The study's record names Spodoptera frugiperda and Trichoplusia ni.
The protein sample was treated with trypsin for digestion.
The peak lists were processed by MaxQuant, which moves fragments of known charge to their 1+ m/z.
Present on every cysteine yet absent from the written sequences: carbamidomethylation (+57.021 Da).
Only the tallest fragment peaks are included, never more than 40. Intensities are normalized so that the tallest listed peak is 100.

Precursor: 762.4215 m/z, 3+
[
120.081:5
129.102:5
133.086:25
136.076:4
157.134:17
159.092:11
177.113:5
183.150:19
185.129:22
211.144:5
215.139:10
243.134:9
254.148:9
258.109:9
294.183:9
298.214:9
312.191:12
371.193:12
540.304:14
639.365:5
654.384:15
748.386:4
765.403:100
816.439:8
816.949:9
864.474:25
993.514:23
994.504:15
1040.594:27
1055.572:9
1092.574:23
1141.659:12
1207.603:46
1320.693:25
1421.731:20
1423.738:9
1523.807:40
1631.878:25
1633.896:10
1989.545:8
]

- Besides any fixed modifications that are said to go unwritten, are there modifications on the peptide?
  Nope.

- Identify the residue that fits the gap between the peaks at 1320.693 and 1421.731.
  That is a gap of 101.038, so it matches threonine (T) (residue mass 101.048).

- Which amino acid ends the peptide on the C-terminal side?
  Arginine, R.

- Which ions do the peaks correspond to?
  157.134: a2 | 183.150: int(PI-CO) | 185.129: b2 | 211.144: int(PI) | 215.139: int(IT) | 243.134: int(LE) | 258.109: int(EQ) | 294.183: int(PIT-H2O) | 298.214: b3 | 312.191: int(PIT) | 371.193: int(LEQ) | 540.304: int(PITID) | 654.384: b6 | 748.386: y6-NH3 | 765.403: y6 | 816.439: y14(2+) | 864.474: y7 | 993.514: y8 | 1092.574: y9 | 1207.603: y10 | 1320.693: y11 | 1421.731: y12 | 1631.878: y14

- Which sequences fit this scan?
  ALLEQVPITIDVEVPNELHR
ID confidence: 99%